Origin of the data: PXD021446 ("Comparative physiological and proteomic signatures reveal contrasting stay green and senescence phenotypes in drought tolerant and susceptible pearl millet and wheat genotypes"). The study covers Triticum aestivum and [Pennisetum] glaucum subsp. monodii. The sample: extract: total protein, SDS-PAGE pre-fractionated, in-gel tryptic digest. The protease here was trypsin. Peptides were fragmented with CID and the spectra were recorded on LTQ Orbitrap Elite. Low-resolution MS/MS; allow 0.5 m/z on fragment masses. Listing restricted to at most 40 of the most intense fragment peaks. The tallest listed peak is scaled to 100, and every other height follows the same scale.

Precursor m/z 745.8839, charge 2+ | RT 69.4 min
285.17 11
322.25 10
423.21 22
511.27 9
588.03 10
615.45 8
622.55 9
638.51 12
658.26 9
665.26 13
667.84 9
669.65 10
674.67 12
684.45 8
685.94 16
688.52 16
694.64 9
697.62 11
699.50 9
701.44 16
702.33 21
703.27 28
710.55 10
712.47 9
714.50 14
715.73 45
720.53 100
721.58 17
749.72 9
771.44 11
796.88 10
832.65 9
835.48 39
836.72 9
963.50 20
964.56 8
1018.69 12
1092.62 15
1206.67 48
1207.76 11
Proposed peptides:
* IK[+43.0058]NEQDPSLTFR [50%]
* [+43.0058]-IKNEQDPSLTFR [35%]
Positional isomers that this scan does not fully resolve.
Observed mass: 1489.753 Da
Fragment matches for the leading candidate: b(2) (285.17) | y(2) (322.25) | y(3) (423.21) | b(4)-NH3 (511.27) | y(6) (720.53) | y(6) 13C (721.58) | b(6) (771.44) | y(7) (835.48) | y(8) (963.50) | y(8) 13C (964.56) | y(9) (1092.62) | y(10) (1206.67) | y(10) 13C (1207.76)